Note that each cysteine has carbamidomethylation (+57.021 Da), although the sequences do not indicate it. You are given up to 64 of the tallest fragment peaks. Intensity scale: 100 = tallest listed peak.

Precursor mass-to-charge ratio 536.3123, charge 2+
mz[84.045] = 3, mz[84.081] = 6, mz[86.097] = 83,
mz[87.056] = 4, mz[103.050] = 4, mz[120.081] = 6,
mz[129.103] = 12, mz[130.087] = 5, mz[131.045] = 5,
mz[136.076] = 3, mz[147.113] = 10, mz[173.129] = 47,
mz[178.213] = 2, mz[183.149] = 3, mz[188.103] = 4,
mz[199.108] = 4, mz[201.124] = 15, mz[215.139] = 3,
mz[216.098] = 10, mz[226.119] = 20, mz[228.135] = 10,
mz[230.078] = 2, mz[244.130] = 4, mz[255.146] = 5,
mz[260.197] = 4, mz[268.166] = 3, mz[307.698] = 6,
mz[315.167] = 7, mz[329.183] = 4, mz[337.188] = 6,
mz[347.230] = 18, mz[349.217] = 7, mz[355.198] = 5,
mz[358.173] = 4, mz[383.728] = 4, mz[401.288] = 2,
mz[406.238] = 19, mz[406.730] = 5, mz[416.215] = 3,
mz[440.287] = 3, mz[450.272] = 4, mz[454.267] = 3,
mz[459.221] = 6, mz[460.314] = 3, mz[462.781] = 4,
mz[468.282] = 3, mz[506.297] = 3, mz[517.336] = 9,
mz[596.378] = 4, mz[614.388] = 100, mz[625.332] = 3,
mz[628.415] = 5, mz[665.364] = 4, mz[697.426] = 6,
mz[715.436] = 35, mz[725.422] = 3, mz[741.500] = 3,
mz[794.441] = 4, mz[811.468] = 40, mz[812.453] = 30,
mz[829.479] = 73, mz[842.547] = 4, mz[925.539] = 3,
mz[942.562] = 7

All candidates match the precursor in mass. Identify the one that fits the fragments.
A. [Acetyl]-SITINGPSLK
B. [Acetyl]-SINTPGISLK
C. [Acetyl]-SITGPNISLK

B: [Acetyl]-SINTPGISLK. Matching b and y ions: 5 for A, 10 for B and 6 for C.

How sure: 90%
Assignments: 147.11 -> y1, 260.20 -> y2, 347.23 -> y3, 460.31 -> y4, 517.34 -> y5, 614.39 -> y6, 307.70 -> y6^2+, 715.44 -> y7, 829.48 -> y8, 942.56 -> y9, 129.10 -> y1-H2O, 130.09 -> y1-NH3, 596.38 -> y6-H2O, 697.43 -> y7-H2O, 349.22 -> y7-H2O^2+, 811.47 -> y8-H2O, 812.45 -> y8-NH3, 406.24 -> y8-H2O^2+, 406.73 -> y8-NH3^2+, 925.54 -> y9-NH3, 462.78 -> y9-H2O^2+, 215.14 -> a2, 329.18 -> a3, 173.13 -> IS-CO internal, 188.10 -> NT-CO internal, 199.11 -> TP internal, 201.12 -> IS internal, 216.10 -> NT internal, 228.14 -> IN internal, 268.17 -> PGI internal, 355.20 -> PGIS internal, 468.28 -> PGISL internal, 84.08 -> imm. K-NH3, 86.10 -> imm. L/I, 87.06 -> imm. N